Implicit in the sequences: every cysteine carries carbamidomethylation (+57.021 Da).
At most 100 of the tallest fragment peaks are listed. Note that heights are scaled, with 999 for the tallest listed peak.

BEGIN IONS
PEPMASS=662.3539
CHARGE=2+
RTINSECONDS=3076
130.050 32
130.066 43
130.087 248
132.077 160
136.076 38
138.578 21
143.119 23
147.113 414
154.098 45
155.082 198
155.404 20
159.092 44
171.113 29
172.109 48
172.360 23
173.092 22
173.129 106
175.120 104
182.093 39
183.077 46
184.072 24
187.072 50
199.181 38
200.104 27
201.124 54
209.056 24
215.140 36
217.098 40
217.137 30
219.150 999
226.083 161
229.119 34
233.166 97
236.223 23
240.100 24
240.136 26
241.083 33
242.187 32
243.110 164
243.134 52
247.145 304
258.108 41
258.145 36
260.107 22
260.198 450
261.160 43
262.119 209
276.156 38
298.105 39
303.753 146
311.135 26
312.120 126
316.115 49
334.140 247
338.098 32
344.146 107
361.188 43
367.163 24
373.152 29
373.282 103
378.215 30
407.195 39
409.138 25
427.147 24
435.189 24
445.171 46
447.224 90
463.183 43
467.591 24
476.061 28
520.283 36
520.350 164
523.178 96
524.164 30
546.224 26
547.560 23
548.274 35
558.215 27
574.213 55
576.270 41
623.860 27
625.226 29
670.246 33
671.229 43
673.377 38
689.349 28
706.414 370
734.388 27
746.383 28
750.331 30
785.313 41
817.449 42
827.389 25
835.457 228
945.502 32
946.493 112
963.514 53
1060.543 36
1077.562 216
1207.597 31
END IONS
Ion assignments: 130.09 = y1-NH3, 147.11 = y1, 187.07 = int. EG, 219.15 = a2, 233.17 = int. FI-CO, 240.10 = int. QE-H2O, 242.19 = y2-H2O, 243.11 = int. NQ, 247.15 = b2, 258.11 = int. QE, 260.20 = y2, 261.16 = int. FI, 262.12 = int. FN, 298.11 = int. EGE-H2O, 316.12 = int. EGE, 334.14 = int. GEF, 361.19 = b3, 373.28 = y3, 447.22 = int. GEFI, 463.18 = int. EGEF, 520.35 = y4, 706.41 = y6, 817.45 = y7-H2O, 835.46 = y7, 945.50 = y8-H2O, 946.49 = y8-NH3, 963.51 = y8, 1060.54 = y9-NH3, 1077.56 = y9, 1207.60 = y10-NH3
Possible identities:
1. VFNQEGEFILK, probability 0.99
Source protein: Tripartite motif-containing protein 2 (TRIM2, A0A3Q2LI79); Location: 709-719; Species: Equus caballus; Neutral mass: 1322.693 Da; Order not fixed by the main ion series: V1-F2, G6-E7

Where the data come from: Sample organism: Equus caballus. Digested with trypsin. Spectrometer: Q Exactive HF.